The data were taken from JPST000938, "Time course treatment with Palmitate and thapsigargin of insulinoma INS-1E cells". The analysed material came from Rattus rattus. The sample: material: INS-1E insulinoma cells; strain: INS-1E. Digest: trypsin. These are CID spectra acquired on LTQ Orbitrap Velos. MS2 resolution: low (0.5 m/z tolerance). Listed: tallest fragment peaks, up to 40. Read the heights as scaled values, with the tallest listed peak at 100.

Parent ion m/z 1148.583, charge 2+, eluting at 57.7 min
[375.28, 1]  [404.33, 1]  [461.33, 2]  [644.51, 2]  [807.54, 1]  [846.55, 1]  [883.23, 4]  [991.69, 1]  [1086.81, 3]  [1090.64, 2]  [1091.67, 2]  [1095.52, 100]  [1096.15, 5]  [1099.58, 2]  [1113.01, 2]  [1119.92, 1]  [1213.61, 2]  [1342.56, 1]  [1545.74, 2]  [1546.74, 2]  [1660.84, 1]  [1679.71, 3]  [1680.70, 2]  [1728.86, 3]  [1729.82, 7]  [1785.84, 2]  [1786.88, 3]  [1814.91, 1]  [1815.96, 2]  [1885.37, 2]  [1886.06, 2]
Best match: [iTRAQ8plex]-VGC[Carbamidomethyl]NP[Oxidation]NEDVAIFAVDSLR
Confidence: long shot, 30%
Also possible: n/a
Observed mass: 2295.151 Da
Identified fragments: {"461.33": "b2+", "404.33": "b1+", "375.28": "y3+", "807.54": "y7+"}